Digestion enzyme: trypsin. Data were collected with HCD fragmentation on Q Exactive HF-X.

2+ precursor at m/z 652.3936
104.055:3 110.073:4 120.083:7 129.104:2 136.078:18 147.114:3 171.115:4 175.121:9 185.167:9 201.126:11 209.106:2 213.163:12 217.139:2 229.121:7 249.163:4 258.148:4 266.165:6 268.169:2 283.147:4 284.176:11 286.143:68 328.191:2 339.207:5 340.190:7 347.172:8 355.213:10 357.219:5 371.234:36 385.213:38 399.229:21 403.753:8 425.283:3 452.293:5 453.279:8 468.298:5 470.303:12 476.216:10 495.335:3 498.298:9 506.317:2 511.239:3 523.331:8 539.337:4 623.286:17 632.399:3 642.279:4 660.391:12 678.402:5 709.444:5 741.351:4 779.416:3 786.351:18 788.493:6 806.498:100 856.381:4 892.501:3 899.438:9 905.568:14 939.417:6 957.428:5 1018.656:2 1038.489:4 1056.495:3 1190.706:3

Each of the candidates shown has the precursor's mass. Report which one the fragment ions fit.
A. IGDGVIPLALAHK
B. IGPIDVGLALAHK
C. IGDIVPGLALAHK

Which one? C, IGDIVPGLALAHK. The b and y ions that match come to 9 for A, 9 for B and 15 for C.

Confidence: probable, 90%
Annotated peaks: imm. H (110.073); y1-H2O (129.104); y1 (147.114); b2 (171.115); IV-CO internal (185.167); DI-CO internal (201.126); AH internal (209.106); IV internal (213.163); DI internal (229.121); a3 (258.148); y2-H2O (266.165); PGL internal (268.169); y2 (284.176); b3 (286.143); DIV internal (328.191); PGLA internal (339.207); y3 (355.213); a4 (371.234); GDIV internal (385.213); b4 (399.229); y8++ (403.753); PGLAL internal (452.293); y4 (468.298); a5 (470.303); b5 (498.298); PGLALA internal (523.331); y5 (539.337); y7 (709.444); y8 (806.498); y9 (905.568); y10 (1018.656); y12 (1190.706)